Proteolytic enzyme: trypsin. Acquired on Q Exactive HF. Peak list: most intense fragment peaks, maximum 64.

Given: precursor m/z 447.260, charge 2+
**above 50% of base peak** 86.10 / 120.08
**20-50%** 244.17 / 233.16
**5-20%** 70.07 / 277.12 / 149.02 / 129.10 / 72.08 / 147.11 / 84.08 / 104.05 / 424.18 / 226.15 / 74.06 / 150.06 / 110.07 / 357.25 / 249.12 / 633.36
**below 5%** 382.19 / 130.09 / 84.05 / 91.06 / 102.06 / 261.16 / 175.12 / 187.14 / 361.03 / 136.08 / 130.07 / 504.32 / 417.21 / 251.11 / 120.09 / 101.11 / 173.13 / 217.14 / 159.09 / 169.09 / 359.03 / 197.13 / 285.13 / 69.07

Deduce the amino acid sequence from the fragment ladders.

Given a precursor m/z of 447.260 and a charge of 2+, the neutral mass equals 892.505 Da.

Here is the y series, read from the C-terminus and starting from water plus a proton (19.018):
y1 147.11: +128.09 = K
y2 244.17: +97.06 = P
y3 357.25: +113.08 = L/I
y4 504.32: +147.07 = F
y5 633.36: +129.04 = E
From the last y ion up to MH+: 260.15 = maybe F + L/I; order not shown

That gives <gap 260.15>EFLPK; these steps do not settle the rest. Each L may be isoleucine.

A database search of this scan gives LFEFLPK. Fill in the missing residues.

260.15 Da is LF, whose residues add up to 260.152.
Whole peptide: calculated 892.506 Da, measured 892.505.

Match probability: 0.98
Labelled peaks: y1+ 147.11, y2+ 244.17, y3+ 357.25, y4+ 504.32, y5+ 633.36, b2+ 261.16, y1-H2O+ 129.10, y1-NH3+ 130.09, y2-H2O+ 226.15, a2+ 233.16, internal-FE-CO 249.12, internal-FE 277.12, internal-FEF 424.18, imm P 70.07, imm E-H2O 84.05, imm K-NH3 84.08, imm L/I 86.10, imm K 101.11, imm E 102.06, imm F 120.08